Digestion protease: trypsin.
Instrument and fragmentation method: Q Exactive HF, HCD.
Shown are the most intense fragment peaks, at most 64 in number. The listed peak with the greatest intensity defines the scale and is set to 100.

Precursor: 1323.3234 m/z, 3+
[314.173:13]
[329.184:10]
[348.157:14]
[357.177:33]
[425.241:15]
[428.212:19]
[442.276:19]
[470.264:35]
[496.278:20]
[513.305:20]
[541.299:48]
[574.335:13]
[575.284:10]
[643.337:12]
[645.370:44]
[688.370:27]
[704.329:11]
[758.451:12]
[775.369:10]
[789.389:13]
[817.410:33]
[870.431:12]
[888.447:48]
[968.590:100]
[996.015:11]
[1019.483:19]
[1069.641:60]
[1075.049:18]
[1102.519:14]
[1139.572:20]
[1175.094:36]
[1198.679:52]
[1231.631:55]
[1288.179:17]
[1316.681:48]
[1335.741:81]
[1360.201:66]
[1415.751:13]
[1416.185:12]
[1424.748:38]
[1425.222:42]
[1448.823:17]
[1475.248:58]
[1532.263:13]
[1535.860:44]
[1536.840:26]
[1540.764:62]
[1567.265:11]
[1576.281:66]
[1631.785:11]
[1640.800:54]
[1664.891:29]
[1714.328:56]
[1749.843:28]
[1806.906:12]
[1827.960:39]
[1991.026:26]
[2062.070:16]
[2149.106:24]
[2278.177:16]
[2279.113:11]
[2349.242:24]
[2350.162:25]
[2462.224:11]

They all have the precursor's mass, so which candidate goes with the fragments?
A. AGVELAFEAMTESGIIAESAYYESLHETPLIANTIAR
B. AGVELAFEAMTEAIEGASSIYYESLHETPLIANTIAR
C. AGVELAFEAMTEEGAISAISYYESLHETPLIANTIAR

It's A: AGVELAFEAMTESGIIAESAYYESLHETPLIANTIAR. b and y ions that find a matching peak: 36 for A, 32 for B and 31 for C.

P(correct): 99%
Annotation: 314.173 -> int(ELA), 329.184 -> a4, 348.157 -> int(AFE), 357.177 -> b4, 442.276 -> y4-H2O, 470.264 -> b5, 513.305 -> a6, 541.299 -> b6, 574.335 -> y5, 645.370 -> y6, 688.370 -> b7, 758.451 -> y7, 817.410 -> b8, 870.431 -> b9-H2O, 888.447 -> b9, 968.590 -> y9, 996.015 -> y17^2+, 1019.483 -> b10, 1069.641 -> y10, 1075.049 -> y19^2+, 1102.519 -> b11-H2O, 1139.572 -> y20^2+, 1175.094 -> y21^2+, 1198.679 -> y11, 1231.631 -> y22^2+, 1288.179 -> y23^2+, 1316.681 -> y24^2+, 1335.741 -> y12, 1360.201 -> y25^2+, 1448.823 -> y13, 1475.248 -> y27^2+, 1532.263 -> y28-NH3^2+, 1535.860 -> y14, 1540.764 -> y28^2+, 1567.265 -> y29-H2O^2+, 1576.281 -> y29^2+, 1631.785 -> y30-H2O^2+, 1640.800 -> y30^2+, 1664.891 -> y15, 1714.328 -> y31^2+, 1749.843 -> y32^2+, 1827.960 -> y16, 1991.026 -> y17, 2062.070 -> y18, 2149.106 -> y19, 2462.224 -> y22